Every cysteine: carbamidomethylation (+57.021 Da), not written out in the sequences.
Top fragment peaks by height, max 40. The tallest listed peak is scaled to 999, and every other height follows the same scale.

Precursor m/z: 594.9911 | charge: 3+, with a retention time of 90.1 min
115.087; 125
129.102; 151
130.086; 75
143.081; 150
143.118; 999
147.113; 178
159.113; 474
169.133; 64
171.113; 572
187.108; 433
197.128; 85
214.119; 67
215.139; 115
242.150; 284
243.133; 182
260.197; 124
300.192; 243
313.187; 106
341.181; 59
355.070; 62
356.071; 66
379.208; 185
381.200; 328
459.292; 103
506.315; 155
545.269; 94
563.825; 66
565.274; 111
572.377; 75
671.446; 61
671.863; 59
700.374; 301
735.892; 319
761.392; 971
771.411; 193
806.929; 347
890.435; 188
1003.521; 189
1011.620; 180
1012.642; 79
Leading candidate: AVAAAGTDDPDKVIAQLK
Estimated confidence: almost certain
Mods: none | Formula: C77H131N21O27 | Explained intensity: 55% | Bonds covered: 12 of 17 | Observed mass: 1781.951 Da
Ion assignments:
115.087,internal-AA-CO
129.102,y1-H2O
130.086,y1-NH3
143.081,internal-AA
143.118,a2
147.113,y1
171.113,b2
214.119,internal-AAA
242.150,b3
260.197,y2
313.187,b4
341.181,internal-PDK
459.292,y4
506.315,y9²⁺
563.825,y10²⁺
572.377,y5
671.446,y6
671.863,y12²⁺
700.374,y13²⁺
735.892,y14²⁺
771.411,y15²⁺
806.929,y16²⁺
1011.620,y9

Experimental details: Digestion enzyme: trypsin. Fragment spectra were generated by HCD and measured on Q Exactive HF.